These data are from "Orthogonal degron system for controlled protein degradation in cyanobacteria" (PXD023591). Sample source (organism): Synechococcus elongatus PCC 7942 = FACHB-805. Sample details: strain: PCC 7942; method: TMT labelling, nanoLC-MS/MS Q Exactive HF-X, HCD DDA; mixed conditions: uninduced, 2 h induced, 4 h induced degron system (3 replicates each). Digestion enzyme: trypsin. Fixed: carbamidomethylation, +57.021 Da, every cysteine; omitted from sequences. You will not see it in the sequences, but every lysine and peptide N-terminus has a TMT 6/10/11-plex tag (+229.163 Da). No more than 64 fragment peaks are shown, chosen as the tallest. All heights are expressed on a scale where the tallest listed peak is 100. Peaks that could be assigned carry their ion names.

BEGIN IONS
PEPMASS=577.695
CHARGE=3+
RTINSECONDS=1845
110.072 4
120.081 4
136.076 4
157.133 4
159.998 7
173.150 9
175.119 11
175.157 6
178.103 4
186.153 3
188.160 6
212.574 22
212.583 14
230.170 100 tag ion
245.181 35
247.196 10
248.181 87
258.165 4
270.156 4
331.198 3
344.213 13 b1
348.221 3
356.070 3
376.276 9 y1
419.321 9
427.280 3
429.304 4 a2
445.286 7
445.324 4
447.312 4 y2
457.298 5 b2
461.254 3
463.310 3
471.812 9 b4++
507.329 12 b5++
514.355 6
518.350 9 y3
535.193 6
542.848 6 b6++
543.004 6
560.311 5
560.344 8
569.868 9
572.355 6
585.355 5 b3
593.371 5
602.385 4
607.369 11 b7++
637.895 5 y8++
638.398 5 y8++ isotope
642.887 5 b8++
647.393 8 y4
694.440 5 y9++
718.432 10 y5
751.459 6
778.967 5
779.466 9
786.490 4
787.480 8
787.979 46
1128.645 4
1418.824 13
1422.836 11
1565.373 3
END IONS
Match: NLQKAAEAAK (99%)
Formula: C68[13C]12H138N17[15N]3O21
Explained intensity: 34%
Observed mass: 1730.063 Da